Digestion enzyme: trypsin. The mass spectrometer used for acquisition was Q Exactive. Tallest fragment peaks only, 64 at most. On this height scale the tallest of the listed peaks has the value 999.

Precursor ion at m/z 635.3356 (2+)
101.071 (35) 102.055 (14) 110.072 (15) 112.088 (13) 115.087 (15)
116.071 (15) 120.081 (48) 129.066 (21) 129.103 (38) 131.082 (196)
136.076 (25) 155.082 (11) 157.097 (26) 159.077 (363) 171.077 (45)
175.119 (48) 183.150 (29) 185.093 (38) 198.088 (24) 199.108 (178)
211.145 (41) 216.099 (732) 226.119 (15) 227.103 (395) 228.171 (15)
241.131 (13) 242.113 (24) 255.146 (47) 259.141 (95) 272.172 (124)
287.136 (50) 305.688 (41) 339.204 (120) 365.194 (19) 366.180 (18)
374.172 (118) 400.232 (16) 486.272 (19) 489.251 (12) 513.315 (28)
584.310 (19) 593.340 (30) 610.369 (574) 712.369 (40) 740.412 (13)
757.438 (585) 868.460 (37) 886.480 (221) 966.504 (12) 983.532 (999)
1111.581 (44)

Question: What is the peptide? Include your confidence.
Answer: SAGAPEFPLQPR (prob. 0.99)

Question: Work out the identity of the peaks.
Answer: immonium Q (101.071), immonium E (102.055), immonium R-NH3 (112.088), immonium F (120.081), int(AG) (129.066), a(2) (131.082), b(2) (159.077), y(1) (175.119), int(PL-CO) (183.150), b(3)-H2O (198.088), int(PE-CO) (199.108), int(PL) (211.145), b(3) (216.099), int(QP) (226.119), int(PE) (227.103), y(2)-NH3 (255.146), a(4) (259.141), y(2) (272.172), b(4) (287.136), int(PLQ) (339.204), b(5)-H2O (366.180), int(PEF) (374.172), y(3) (400.232), int(FPLQ) (486.272), y(4) (513.315), int(PEFPL) (584.310), y(5)-NH3 (593.340), y(5) (610.369), int(PEFPLQ) (712.369), y(6)-NH3 (740.412), y(6) (757.438), y(7) (886.480), y(8)-NH3 (966.504), y(8) (983.532)

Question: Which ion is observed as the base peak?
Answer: m/z 983.532 corresponds to y(8), i.e. the last 8 residues (PEFPLQPR), charge 1+.

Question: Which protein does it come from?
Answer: Tetratricopeptide repeat protein (FUT82_07230, A0A0B7GUI4, Treponema phagedenis), residues 163 to 174.

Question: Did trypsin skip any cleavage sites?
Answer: No.

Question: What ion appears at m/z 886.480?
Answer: The peak at m/z 886.480 is the ion y(7), which here means the last 7 residues (EFPLQPR), charge 1+.